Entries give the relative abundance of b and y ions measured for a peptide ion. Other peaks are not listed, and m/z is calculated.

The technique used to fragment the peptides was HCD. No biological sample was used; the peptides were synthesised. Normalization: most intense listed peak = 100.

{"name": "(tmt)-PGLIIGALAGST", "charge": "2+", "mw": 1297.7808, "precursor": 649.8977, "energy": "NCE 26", "mass_to_charge": [120.066, 207.098, 264.119, 335.156, 448.240, 497.328, 610.413, 689.383, 723.497, 780.518, 851.555, 964.639, 1035.676, 1092.698], "abundance": [4, 7, 2, 4, 3, 4, 16, 2, 17, 20, 100, 47, 39, 41], "ann": ["y1", "y2", "y3", "y4", "y5", "b3", "b4", "y8", "b5", "b6", "b7", "b8", "b9", "b10"]}

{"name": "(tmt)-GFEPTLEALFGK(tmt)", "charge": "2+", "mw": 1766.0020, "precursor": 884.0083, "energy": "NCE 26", "mass_to_charge": [287.192, 376.276, 433.297, 434.260, 563.303, 580.366, 602.861, 660.355, 693.450, 761.403, 764.487, 874.487, 893.529, 1003.530, 1006.613, 1074.567, 1107.661, 1187.651, 1204.714, 1333.756, 1334.719, 1391.741, 1480.825], "abundance": [9, 12, 32, 17, 100, 32, 4, 2, 11, 8, 27, 15, 16, 23, 7, 18, 3, 22, 83, 13, 21, 6, 7], "ann": ["b1", "y1", "y2", "b2", "b3", "y3", "y9++", "b4", "y4", "b5", "y5", "b6", "y6", "b7", "y7", "b8", "y8", "b9", "y9", "y10", "b10", "b11", "y11"]}

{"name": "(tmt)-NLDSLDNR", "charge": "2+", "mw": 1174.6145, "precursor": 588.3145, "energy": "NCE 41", "mass_to_charge": [175.119, 289.162, 344.213, 457.297, 572.324, 604.305, 659.356, 772.440, 832.416, 887.467, 1001.510], "abundance": [94, 100, 27, 9, 51, 25, 24, 4, 5, 24, 6], "ann": ["y1", "y2", "b1", "b2", "b3", "y5", "b4", "b5", "y7", "b6", "b7"]}

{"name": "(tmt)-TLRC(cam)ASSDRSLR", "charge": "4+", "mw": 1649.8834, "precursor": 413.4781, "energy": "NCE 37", "mass_to_charge": [175.119, 266.172, 288.203, 300.705, 323.685, 331.218, 367.201, 375.235, 380.720, 410.717, 416.239, 426.226, 440.898, 444.302, 446.236, 455.237, 459.755, 503.271, 526.251, 560.785, 600.403], "abundance": [86, 100, 29, 28, 5, 60, 9, 59, 26, 45, 9, 28, 10, 22, 60, 10, 16, 15, 62, 48, 5], "ann": ["y1", "y4++", "y2", "b3++", "y5++", "b1", "y6++", "y3", "b4++", "y7++", "b5++", "b9+++", "y11+++", "b2", "y8++", "b10+++", "b6++", "b7++", "y9++", "b8++", "b3"]}

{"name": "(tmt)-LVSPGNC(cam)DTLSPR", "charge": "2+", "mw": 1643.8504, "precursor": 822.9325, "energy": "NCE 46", "mass_to_charge": [175.119, 272.172, 343.254, 359.204, 442.323, 472.288, 529.355, 573.336, 683.429, 688.362, 797.472, 1072.529, 1116.510], "abundance": [27, 31, 100, 11, 40, 10, 35, 43, 9, 3, 8, 4, 5], "ann": ["y1", "y2", "b1", "y3", "b2", "y4", "b3", "y5", "b5", "y6", "b6", "b8", "y10"]}

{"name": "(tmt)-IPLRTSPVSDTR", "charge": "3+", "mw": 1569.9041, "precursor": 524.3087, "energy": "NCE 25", "mass_to_charge": [175.119, 276.167, 337.677, 343.254, 355.250, 405.774, 449.290, 547.350, 590.866, 614.836, 648.380, 674.347, 698.904, 761.379, 862.427], "abundance": [4, 51, 2, 5, 5, 1, 2, 2, 1, 7, 100, 5, 6, 2, 3], "ann": ["y1", "y2", "y6++", "b1", "b4++", "b5++", "b6++", "b8++", "b9++", "y11++", "b10++", "y6", "b11++", "y7", "y8"]}

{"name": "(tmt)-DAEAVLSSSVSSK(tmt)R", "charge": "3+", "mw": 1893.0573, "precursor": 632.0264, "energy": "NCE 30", "mass_to_charge": [175.119, 345.197, 416.234, 446.774, 490.290, 533.806, 545.277, 616.314, 639.883, 675.401, 706.441, 715.382, 739.922, 775.441, 828.466, 860.480, 979.573, 1066.605, 1179.689], "abundance": [64, 64, 14, 14, 14, 14, 43, 79, 21, 64, 21, 100, 14, 71, 29, 64, 7, 21, 14], "ann": ["y1", "b1", "b2", "y6++", "y7++", "y8++", "b3", "b4", "y10++", "y11++", "y4", "b5", "y12++", "y13++", "b6", "b13++", "y7", "y8", "y9"]}

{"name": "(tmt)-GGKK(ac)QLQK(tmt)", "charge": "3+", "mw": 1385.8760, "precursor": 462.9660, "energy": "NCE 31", "mass_to_charge": [252.671, 309.213, 321.710, 376.276, 385.740, 442.282, 472.308, 504.334, 617.418, 642.414, 745.477, 770.472], "abundance": [4, 3, 24, 100, 35, 26, 36, 96, 81, 16, 17, 10], "ann": ["y2++", "y3++", "b4++", "y1", "b5++", "b6++", "b3", "y2", "y3", "b4", "y4", "b5"]}

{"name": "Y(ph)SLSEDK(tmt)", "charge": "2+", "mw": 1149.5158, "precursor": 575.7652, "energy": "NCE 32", "mass_to_charge": [331.069, 354.192, 376.276, 410.734, 444.153, 491.303, 620.345, 707.377, 820.461], "abundance": [28, 4, 48, 5, 3, 47, 49, 100, 13], "ann": ["b2", "y4++", "y1", "y5++", "b3", "y2", "y3", "y4", "y5"]}

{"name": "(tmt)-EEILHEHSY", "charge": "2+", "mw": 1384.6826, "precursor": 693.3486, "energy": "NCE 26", "mass_to_charge": [406.172, 426.245, 490.766, 535.215, 559.296, 601.339, 602.812, 672.274, 714.424, 851.482, 980.525], "abundance": [40, 6, 16, 16, 100, 12, 75, 10, 30, 38, 78], "ann": ["y3", "b5++", "b6++", "y4", "b7++", "b3", "b8++", "y5", "b4", "b5", "b6"]}

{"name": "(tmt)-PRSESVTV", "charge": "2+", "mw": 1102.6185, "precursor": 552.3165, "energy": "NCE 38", "mass_to_charge": [118.086, 219.134, 350.203, 393.719, 443.253, 493.777, 699.399, 786.431, 885.499, 986.547], "abundance": [20, 100, 35, 94, 74, 94, 10, 36, 38, 8], "ann": ["y1", "y2", "b4++", "b5++", "b6++", "b7++", "b4", "b5", "b6", "b7"]}

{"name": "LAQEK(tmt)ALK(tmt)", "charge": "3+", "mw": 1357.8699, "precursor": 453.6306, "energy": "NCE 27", "mass_to_charge": [185.128, 313.187, 376.276, 400.247, 435.766, 459.331, 489.360, 523.852, 560.397, 587.882, 623.400], "abundance": [24, 11, 100, 17, 15, 65, 63, 93, 71, 96, 49], "ann": ["b2", "b3", "y1", "b5++", "b6++", "y4++", "y2", "y5++", "y3", "y6++", "y7++"]}